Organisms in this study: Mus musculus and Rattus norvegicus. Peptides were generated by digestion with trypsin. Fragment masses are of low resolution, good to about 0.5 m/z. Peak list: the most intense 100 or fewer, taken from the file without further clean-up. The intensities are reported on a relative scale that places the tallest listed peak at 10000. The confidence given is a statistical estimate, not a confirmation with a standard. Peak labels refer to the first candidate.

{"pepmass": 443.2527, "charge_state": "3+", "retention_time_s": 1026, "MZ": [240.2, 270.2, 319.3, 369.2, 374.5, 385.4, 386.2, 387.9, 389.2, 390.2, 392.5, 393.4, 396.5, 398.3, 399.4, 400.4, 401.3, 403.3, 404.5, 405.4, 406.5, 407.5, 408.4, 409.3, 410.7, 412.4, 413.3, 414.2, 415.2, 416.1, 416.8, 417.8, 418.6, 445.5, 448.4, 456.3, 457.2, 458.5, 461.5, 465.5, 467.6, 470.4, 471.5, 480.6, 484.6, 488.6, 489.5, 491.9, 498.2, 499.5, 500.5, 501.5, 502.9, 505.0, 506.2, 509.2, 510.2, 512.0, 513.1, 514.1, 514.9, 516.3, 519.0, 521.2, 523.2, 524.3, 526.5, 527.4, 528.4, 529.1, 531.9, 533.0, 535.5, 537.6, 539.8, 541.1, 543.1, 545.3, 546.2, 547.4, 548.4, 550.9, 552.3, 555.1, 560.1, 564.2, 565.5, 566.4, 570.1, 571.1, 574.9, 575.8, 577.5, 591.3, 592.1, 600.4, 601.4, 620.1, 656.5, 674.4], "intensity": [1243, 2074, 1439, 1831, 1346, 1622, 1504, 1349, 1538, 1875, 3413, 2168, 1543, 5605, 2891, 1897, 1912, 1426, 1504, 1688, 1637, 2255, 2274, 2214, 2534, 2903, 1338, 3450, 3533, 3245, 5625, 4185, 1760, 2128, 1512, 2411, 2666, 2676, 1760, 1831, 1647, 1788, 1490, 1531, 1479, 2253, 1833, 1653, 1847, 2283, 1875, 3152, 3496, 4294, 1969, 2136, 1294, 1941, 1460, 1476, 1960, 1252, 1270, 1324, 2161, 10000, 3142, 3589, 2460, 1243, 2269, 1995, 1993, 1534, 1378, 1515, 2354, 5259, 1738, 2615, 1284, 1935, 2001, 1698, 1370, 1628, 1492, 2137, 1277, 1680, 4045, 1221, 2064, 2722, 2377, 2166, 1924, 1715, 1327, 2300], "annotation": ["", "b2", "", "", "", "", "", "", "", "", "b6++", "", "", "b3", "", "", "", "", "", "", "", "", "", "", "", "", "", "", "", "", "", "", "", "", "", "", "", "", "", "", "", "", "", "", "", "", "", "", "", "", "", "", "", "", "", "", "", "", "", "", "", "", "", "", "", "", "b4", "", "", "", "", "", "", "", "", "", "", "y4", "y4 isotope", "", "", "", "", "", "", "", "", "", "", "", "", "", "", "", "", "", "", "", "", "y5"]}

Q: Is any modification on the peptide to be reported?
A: No modifications to list.

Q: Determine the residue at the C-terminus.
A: Lysine (K)

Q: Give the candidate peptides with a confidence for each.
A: RLQQQELREK
How sure: 95%
Not ruled out: none close

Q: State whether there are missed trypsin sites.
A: 2 found, after R1 and R8.

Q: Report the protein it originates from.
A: Kinesin-like protein KIF2A (Kif2a, P28740, Mus musculus), residues 173 to 182; number of other genes with the same peptide: 2.

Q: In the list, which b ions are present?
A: b2, b3, b4 and b6.

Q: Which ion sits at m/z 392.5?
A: The ion observed at m/z 392.5 is b6++. It represents the first 6 residues (RLQQQE), charge 2+.